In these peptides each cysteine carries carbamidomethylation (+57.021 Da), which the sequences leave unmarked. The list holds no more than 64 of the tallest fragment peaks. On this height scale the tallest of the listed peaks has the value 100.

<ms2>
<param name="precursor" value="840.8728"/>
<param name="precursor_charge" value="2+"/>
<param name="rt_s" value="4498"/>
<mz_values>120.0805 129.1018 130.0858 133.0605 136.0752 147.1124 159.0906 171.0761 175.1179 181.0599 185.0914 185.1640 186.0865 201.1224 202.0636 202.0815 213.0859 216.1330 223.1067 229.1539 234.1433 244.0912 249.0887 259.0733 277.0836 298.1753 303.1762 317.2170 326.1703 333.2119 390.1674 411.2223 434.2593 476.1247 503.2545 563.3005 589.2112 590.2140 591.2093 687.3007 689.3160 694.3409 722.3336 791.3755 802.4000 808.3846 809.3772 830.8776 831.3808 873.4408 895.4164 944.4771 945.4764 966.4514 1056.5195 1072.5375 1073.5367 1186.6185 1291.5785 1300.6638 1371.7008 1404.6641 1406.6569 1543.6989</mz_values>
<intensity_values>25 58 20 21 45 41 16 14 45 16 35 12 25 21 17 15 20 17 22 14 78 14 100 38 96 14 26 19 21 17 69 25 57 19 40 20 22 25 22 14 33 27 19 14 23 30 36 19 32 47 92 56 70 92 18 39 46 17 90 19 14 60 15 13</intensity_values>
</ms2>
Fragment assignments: 147.1124 is y1+, 234.1433 is y2+, 333.2119 is y3+, 434.2593 is y4+, 563.3005 is y5+, 694.3409 is y6+, 808.3846 is y7+, 895.4164 is y8+, 966.4514 is y9+, 1291.5785 is y12+, 1404.6641 is y13+, 277.0836 is b2+, 390.1674 is b3+, 129.1018 is y1-H2O+, 130.0858 is y1-NH3+, 216.1330 is y2-H2O+, 213.0859 is b2-CH4SO+, 259.0733 is b2-H2O+, 326.1703 is b3-CH4SO+, 722.3336 is b7-CH4SO+, 249.0887 is a2+, 201.1224 is int(TV), 202.0815 is int(SN)
Call: M[Oxidation]EID[Dehydrated]DLASNMETVSK
Certainty: 45%
Alternatives: M[Oxidation]EIDD[Dehydrated]LASNMETVSK (45%)
Localization is not certain.
Source protein: Myosin-4 (Myh4, Q5SX39) | Residues: 1230-1244

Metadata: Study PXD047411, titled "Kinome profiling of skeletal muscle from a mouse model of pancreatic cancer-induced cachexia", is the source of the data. Sample: Mus musculus. Sample details: strain: C57BL/6J; material: quadriceps muscle; extract: multiplexed kinase inhibitor bead enrichment. The protease here was trypsin. Spectra were acquired by HCD fragmentation; the instrument was Q Exactive HF.